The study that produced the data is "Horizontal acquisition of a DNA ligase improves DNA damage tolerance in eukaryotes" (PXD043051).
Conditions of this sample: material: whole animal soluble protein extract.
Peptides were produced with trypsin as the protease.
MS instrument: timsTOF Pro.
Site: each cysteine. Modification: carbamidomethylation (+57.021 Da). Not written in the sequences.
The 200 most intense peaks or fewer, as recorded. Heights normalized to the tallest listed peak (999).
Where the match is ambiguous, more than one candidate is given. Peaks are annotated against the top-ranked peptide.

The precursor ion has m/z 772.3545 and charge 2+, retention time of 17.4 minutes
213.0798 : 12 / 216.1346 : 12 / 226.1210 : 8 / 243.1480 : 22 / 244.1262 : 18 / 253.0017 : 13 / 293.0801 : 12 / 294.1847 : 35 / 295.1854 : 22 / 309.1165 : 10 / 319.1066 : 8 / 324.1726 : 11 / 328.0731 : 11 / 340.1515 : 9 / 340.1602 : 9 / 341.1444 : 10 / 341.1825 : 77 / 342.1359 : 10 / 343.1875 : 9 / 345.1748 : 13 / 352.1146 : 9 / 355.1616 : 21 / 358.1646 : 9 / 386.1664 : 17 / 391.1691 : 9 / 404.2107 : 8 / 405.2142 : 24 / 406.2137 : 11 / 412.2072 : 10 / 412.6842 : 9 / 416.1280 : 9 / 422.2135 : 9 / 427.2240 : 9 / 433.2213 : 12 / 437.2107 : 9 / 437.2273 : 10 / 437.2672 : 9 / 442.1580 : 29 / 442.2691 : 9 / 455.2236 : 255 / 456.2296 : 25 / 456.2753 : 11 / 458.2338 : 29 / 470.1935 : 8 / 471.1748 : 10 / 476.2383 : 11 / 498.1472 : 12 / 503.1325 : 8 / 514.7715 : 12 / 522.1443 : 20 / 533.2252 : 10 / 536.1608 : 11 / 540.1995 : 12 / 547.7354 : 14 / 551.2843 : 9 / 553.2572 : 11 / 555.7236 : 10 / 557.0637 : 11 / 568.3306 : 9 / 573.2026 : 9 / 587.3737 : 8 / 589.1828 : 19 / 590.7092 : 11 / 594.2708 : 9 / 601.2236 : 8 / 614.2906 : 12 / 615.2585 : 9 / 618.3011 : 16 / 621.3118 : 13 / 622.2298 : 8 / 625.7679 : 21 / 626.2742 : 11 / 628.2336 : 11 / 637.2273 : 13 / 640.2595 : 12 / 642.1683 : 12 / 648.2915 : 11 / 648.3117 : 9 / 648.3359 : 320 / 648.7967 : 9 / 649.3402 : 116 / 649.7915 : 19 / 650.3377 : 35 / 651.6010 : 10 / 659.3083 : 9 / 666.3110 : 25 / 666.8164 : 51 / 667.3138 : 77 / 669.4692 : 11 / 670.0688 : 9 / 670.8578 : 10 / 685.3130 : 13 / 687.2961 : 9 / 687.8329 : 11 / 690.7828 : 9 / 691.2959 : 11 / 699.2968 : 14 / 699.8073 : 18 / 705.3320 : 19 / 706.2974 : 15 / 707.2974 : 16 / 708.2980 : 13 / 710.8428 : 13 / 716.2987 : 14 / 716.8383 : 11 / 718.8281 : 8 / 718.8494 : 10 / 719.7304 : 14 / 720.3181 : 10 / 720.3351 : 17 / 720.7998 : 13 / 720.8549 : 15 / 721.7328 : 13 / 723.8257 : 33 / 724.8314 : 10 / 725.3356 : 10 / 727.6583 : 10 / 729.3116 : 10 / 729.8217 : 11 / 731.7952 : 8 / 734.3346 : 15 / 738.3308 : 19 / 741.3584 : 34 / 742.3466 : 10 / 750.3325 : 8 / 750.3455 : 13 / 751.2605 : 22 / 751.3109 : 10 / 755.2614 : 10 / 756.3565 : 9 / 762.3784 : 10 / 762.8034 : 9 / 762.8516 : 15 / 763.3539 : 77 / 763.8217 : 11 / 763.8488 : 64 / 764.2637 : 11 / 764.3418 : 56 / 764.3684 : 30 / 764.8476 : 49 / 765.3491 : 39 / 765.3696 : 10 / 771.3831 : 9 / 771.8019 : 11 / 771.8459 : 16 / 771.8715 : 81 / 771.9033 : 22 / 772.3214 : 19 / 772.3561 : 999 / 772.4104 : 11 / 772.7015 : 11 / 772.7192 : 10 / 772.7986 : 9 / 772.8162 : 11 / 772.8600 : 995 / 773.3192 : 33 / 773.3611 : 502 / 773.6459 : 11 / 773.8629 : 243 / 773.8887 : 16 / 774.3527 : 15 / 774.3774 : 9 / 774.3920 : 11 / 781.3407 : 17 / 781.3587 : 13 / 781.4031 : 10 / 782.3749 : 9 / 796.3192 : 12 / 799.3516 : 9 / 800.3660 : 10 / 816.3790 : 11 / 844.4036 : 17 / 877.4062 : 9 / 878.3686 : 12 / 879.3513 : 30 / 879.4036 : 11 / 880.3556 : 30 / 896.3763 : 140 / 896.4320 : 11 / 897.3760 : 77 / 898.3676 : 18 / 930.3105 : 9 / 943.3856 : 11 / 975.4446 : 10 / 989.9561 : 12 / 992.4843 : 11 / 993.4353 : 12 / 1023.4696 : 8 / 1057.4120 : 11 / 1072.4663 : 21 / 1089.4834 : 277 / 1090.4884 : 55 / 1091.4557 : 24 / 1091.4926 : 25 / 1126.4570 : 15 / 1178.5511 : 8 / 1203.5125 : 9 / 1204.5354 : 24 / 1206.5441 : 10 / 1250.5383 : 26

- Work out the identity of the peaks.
  y2 = 294.1847, b3 = 341.1825, PEQ internal = 355.1616, y3-17 = 405.2142, y3-17 iso1 = 406.2137, b4-18 = 437.2107, PDND internal = 442.1580, b4 = 455.2236, b4 iso1 = 456.2296, y4 = 551.2843, b11^2 = 625.7679, b11^2 iso1 = 626.2742, y5 = 648.3359, y5 iso1 = 649.3402, y5 iso2 = 650.3377, y11^2 = 666.3110, b6 = 667.3138, b12-17^2 = 690.7828, b12^2 = 699.2968, y12^2 = 723.8257, y6 = 763.3539, p^2 = 772.3561, b7 = 781.3407, y7 = 877.4062, b8-18 = 878.3686, b8-17 = 879.3513, b8-17 iso1 = 880.3556, b8 = 896.3763, b8 iso1 = 897.3760, b9 = 993.4353, y9-17 = 1072.4663, y9 = 1089.4834, y9 iso1 = 1090.4884, y9 iso2 = 1091.4926, y10 = 1203.5125, b11 = 1250.5383

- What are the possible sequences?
  PDKNPDNDPEQFK, probability 99%

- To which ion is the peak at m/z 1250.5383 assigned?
  m/z 1250.5383 is labelled b11, which refers to the first 11 residues (PDKNPDNDPEQ), charge 1+.